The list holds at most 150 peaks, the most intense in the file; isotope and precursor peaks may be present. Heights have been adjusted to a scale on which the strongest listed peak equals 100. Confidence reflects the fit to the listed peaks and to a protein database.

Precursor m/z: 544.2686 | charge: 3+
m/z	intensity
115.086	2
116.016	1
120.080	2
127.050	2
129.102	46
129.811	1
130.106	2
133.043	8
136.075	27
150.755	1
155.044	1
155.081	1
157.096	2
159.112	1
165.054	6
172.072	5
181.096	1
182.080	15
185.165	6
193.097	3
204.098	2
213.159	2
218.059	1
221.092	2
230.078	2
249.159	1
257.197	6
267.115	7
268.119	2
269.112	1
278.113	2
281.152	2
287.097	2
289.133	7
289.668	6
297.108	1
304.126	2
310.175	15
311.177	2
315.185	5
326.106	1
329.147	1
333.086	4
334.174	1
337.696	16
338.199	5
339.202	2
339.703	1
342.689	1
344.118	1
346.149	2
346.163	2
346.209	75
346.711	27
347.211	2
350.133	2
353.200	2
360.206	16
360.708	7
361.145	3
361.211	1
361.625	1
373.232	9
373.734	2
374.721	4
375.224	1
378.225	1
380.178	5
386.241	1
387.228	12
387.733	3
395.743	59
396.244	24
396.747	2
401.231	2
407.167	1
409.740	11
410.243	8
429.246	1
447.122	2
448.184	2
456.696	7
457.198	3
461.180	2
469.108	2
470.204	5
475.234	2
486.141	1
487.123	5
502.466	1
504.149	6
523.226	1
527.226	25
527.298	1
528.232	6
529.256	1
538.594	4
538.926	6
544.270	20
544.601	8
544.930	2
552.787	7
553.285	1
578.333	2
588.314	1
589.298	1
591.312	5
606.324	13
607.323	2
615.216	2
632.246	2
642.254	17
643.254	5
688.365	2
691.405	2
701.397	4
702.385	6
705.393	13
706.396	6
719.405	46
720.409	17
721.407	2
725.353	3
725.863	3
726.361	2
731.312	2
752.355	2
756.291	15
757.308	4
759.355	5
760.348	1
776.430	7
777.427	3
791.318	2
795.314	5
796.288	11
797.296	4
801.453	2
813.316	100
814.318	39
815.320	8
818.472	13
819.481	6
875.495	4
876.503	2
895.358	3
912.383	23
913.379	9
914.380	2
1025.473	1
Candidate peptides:
1. KKEGYLVGNDGCKYG (99%)
Modified residues: none | Formula: C71H111N19O23S | Matched intensity: 55% | Backbone bonds with an ion: 9 of 14 | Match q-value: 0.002 | Order not shown by the fragments: G4-Y5, C12-G15
Ion assignments: 129.102 [b2++]; 136.075 [Imm-Y]; 157.096 [internal VG]; 172.072 [internal GN]; 185.165 [internal LV-CO]; 213.159 [internal LV]; 221.092 [y2-H2O]; 230.078 [internal ND]; 257.197 [b2]; 287.097 [internal GND]; 289.133 [internal GCK]; 334.174 [internal GYL]; 344.118 [internal GNDG]; 350.133 [internal EGY]; 360.206 [b6++]; 360.708 [b6++ isotope]; 361.211 [b6++ 2nd isotope]; 386.241 [b3]; 401.231 [b7-NH3++]; 407.167 [y8++]; 409.740 [b7++]; 410.243 [b7++ isotope]; 429.246 [b8-H2O++]; 448.184 [y9-NH3++]; 456.696 [y9++]; 457.198 [y9++ isotope]; 470.204 [y4]; 527.226 [y5]; 528.232 [y5 isotope]; 538.594 [precursor-NH3+++]; 538.926 [precursor-NH3+++ isotope]; 552.787 [b10++]; 553.285 [b10++ isotope]; 588.314 [b5-H2O]; 589.298 [b5-NH3]; 606.324 [b5]; 607.323 [b5 isotope]; 642.254 [y6]; 643.254 [y6 isotope]; 701.397 [b6-H2O]; 702.385 [b6-NH3]; 719.405 [b6]; 720.409 [b6 isotope]; 721.407 [b6 2nd isotope]; 756.291 [y7]; 795.314 [y8-H2O]; 796.288 [y8-NH3]; 797.296 [y8-NH3 isotope]; 801.453 [b7-NH3]; 813.316 [y8]; 814.318 [y8 isotope]; 815.320 [y8 2nd isotope]; 818.472 [b7]; 819.481 [b7 isotope]; 875.495 [b8]; 876.503 [b8 isotope]; 895.358 [y9-NH3]; 912.383 [y9]; 913.379 [y9 isotope]; 914.380 [y9 2nd isotope]; 1025.473 [y10]

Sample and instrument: The sample: organism: Tityus metuendus; material: crude soluble venom; extract: multi-enzymatic limited digestion (trypsin, Glu-C, chymotrypsin); method: nanoLC-MS/MS, Q Exactive Plus, positive mode, DDA Top12. The fragmentation method was HCD.